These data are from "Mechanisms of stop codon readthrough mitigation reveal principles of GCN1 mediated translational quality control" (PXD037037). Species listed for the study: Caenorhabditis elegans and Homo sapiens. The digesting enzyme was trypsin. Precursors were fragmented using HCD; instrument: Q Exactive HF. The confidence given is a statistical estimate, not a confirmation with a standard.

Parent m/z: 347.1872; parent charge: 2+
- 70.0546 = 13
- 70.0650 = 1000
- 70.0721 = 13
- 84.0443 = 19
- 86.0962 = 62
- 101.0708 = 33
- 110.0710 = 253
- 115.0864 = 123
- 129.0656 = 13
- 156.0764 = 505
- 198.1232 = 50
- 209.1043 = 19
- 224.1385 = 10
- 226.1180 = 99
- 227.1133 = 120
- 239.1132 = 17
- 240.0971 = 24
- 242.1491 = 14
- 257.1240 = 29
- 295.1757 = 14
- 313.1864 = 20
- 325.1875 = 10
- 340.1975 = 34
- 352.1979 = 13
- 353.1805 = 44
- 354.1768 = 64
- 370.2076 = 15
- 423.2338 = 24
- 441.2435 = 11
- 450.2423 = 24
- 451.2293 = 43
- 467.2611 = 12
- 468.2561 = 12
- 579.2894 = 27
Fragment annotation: none
Rank 1: none found
Measured neutral mass: 692.360 Da